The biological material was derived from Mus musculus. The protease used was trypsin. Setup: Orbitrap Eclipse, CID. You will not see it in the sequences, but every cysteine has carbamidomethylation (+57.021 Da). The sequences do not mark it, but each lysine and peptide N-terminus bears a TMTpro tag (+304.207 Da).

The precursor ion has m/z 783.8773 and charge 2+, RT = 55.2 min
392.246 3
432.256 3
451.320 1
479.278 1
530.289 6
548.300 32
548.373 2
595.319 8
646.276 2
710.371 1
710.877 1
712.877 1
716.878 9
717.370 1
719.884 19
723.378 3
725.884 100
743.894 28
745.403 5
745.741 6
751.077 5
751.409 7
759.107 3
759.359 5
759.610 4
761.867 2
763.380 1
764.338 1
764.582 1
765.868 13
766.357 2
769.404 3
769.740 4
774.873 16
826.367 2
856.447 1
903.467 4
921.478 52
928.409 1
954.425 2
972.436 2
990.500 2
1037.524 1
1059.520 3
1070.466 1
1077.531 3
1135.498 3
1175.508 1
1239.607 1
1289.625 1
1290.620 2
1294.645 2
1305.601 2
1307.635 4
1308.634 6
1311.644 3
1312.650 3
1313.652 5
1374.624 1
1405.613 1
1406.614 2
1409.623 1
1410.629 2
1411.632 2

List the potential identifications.
SSS[Phospho]PTQYGLSR, 0.99

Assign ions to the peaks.
mz,ion
392.246,b1
432.256,y4
479.278,b2
548.300,b3-H3PO4
595.319,y5
646.276,b3
723.378,y6
774.873,prec-H2O^2
826.367,b5-H2O
903.467,y8-H2O
921.478,y8
954.425,b6-H2O
972.436,b6
990.500,y9-H3PO4
1037.524,b7-H3PO4
1070.466,y9-H2O
1077.531,y10-H3PO4
1135.498,b7
1175.508,y10
1305.601,b9
1374.624,b10-H2O

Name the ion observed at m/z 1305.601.
The signal at m/z 1305.601 corresponds to b9, namely the first 9 residues (SSSPTQYGL), charge 1+.

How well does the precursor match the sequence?
theoretical_mz=783.8778; error=-0.7 ppm.

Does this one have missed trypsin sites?
No site was missed.

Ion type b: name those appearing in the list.
b1, b2, b3, b6, b7 and b9.